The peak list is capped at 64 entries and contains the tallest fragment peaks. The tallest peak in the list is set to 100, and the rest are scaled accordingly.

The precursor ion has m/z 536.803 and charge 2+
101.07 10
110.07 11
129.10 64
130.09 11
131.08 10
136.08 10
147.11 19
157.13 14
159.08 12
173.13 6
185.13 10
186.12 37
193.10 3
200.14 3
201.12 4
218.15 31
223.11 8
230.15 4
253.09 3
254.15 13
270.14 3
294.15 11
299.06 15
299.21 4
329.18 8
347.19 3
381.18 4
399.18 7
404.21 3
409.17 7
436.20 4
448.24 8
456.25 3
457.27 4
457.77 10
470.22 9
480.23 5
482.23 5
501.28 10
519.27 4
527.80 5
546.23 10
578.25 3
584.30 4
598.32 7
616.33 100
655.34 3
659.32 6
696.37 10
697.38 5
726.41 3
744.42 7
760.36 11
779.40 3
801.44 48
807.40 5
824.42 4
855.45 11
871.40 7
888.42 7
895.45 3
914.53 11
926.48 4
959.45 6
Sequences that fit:
1) ASLGKPATEAK 99%
Mods: none | Chemical formula: C46H81N13O16 | Explained intensity: 68% | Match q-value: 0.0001 | Precursor neutral mass: 1071.591 Da
Peak annotations:
- y1 +K, 147.11
- y2 +A, 218.15
- y3 +E, 347.19
- y4 +T, 448.24
- y5 +A, 519.27
- y6 +P, 616.33
- y7 +K, 744.42
- y8 +G, 801.44
- y9 +L, 914.53
- y9(2+), 457.77
- y10(2+) +S, 501.28
- b2 +AS, 159.08
- b4 +LG, 329.18
- b5 +K, 457.27
- b8 +PAT, 726.41
- b9 +E, 855.45
- b10 +A, 926.48
- y1-H2O, 129.10
- y1-NH3, 130.09
- y2-H2O, 200.14
- y2-NH3, 201.12
- y6-H2O, 598.32
- b3-H2O, 254.15
- a2, 131.08
- parent-H2O(2+), 527.80
- int GK, 186.12
- int PAT, 270.14
- int LGK, 299.21
- int PATE, 399.18
- int PATEA, 470.22

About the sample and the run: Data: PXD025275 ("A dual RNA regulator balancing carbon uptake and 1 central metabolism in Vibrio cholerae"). The sample derives from Vibrio cholerae O1 biovar El Tor str. N16961. Conditions of this sample: material: cell lysate immunoprecipitate; genotype: wild type with SPA-tagged vcdP over-expression plasmid; treatment: anti-FLAG pull-down; medium: LB; time: mid-log phase. Proteolysis: trypsin. Peptides were fragmented with HCD and the spectra were recorded on Q Exactive Plus.